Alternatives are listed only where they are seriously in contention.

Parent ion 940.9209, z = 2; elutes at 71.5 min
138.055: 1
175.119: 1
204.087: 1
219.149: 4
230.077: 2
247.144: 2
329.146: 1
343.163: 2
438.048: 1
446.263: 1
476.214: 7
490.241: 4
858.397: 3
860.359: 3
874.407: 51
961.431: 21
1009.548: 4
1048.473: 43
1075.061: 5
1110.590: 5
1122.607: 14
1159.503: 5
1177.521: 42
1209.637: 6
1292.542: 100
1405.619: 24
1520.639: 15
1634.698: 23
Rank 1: FVNDIDESSPGTEWER
Confidence: near certain
Modifications: none | Elemental formula: C81H117N21O31 | Monoisotopic mass: 1879.8224 Da | Error: +2.6 ppm | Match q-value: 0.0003 | Source protein: Clathrin light chain A (Clta, O08585) | Protein's organism: Mus musculus | Precursor neutral mass: 1879.827 Da
Labelled peaks: 175.119 y1; 219.149 a2; 230.077 internal ND; 247.144 b2; 329.146 internal VND; 343.163 internal NDI; 476.214 b4; 490.241 y3; 874.407 y7; 961.431 y8; 1048.473 y9; 1159.503 y10-H2O; 1177.521 y10; 1292.542 y11; 1405.619 y12; 1520.639 y13; 1634.698 y14

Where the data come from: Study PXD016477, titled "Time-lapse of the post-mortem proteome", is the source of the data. The sample was obtained from Mus musculus. Conditions of this sample: strain: CBB6F1; material: mandible (dentary); genotype: wild type; treatment: post-mortem at 21 °C; time: 24 h post-mortem. Digestion enzyme: trypsin. Spectra from Q Exactive.